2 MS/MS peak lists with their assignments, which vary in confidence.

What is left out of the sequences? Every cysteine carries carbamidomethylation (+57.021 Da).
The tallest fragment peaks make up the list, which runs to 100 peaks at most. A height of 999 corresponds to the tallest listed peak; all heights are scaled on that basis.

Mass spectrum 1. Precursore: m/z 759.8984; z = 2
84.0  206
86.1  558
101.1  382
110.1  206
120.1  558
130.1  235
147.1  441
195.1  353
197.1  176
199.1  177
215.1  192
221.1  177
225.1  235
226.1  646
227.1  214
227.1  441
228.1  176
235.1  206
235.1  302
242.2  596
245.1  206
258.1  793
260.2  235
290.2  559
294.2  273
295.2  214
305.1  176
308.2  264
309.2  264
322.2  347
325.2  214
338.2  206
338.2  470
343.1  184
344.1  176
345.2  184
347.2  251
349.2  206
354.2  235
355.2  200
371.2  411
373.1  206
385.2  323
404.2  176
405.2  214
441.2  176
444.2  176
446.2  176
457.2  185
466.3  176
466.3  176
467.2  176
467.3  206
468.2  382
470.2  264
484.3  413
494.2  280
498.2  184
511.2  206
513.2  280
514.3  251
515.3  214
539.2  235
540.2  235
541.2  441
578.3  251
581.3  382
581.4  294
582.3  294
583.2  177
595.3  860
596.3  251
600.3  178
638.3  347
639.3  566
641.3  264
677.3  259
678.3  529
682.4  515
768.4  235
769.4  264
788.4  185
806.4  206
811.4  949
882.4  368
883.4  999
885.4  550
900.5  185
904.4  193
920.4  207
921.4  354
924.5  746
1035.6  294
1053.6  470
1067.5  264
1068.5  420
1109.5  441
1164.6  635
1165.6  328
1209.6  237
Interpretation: KQPIKSSDHSYTK
P(correct): 40%
Peaks accounted for:
| m/z | ion |
|---|---|
| 86.1 | L/I immonium |
| 101.1 | a1 |
| 110.1 | H immonium |
| 130.1 | y1-NH3 |
| 147.1 | y1 |
| 354.2 | b3 |
| 467.3 | b4 |
| 498.2 | y4 |
| 578.3 | b5-NH3 |
| 595.3 | b5 |
| 596.3 | b5 isotope |
| 682.4 | b6 |
| 769.4 | b7 |
| 924.5 | y8 |
| 1165.6 | y10 |

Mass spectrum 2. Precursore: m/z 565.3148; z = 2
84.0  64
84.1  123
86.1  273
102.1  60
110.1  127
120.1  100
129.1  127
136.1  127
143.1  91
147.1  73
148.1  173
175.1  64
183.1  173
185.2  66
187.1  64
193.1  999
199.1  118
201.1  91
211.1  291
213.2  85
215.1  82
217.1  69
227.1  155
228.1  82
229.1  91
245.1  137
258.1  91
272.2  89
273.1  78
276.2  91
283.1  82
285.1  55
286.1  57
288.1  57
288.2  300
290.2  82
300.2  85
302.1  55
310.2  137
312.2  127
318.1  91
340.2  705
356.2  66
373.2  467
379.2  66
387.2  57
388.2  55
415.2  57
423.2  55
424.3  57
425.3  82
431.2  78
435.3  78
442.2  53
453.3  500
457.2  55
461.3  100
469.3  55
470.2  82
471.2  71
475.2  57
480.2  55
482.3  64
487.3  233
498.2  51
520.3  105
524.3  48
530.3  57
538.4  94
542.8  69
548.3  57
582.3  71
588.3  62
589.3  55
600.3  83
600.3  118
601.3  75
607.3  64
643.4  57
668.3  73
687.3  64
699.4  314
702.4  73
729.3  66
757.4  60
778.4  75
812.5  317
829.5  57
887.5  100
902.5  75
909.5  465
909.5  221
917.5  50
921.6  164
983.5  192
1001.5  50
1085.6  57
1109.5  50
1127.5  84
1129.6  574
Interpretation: QDNALTNLLK
P(correct): 95%
Peaks accounted for:
| m/z | ion |
|---|---|
| 86.1 | L/I immonium |
| 129.1 | y1-H2O |
| 147.1 | y1 |
| 227.1 | b2-NH3 |
| 340.2 | b3-H2O |
| 356.2 | y3-NH3 |
| 373.2 | y3 |
| 469.3 | y4-H2O |
| 470.2 | y4-NH3 |
| 487.3 | y4 |
| 524.3 | b5-H2O |
| 588.3 | y5 |
| 643.4 | b6 |
| 729.3 | a7 |
| 757.4 | b7 |
| 983.5 | b9 |
| 1001.5 | y9 |

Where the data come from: The sample analysed here came from Schistosoma haematobium. Proteins were digested with trypsin. The spectra were recorded on TripleTOF 5600. MS2 resolution: low (0.5 m/z tolerance).